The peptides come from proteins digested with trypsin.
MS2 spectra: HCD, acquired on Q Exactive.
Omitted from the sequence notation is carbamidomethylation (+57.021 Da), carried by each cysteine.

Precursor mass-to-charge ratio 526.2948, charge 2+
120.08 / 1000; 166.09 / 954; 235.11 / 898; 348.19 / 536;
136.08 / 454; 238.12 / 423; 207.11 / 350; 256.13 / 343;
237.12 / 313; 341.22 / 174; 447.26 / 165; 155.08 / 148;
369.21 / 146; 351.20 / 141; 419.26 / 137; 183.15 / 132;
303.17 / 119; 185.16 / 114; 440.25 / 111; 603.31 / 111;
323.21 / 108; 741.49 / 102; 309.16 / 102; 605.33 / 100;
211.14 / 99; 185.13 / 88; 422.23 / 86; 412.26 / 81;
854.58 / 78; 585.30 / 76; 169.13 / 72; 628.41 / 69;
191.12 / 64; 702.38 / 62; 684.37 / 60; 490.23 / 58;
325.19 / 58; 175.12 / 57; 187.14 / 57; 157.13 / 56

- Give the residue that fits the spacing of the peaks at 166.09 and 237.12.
  The observed gap, 71.03, agrees with the residue mass of alanine (A), 71.04.

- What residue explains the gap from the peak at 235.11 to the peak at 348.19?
  Peak-to-peak difference 113.08; matches leucine or isoleucine (L/I), residue mass 113.08.

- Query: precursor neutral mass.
  By the relation M = (m/z − 1.00728) × 2, M is 1050.575 Da.

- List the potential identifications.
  {"YALVPGTIAF": "almost certain, 99%"}

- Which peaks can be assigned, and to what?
  120.08 immonium F | 166.09 y1 | 235.11 b2 | 348.19 b3 | 136.08 immonium Y | 238.12 int(PGT-H2O) | 207.11 a2 | 256.13 int(PGT) | 237.12 y2 | 447.26 b4 | 155.08 int(PG) | 369.21 int(PGTI) | 419.26 a4 | 440.25 int(PGTIA) | 605.33 y6 | 185.13 int(AL) | 702.38 b7 | 684.37 b7-H2O | 157.13 int(AL-CO)

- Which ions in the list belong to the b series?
  b2, b3, b4 and b7.

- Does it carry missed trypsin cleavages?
  Missed cleavages: none.

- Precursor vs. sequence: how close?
  Computed m/z 526.2948, giving +0.1 ppm error.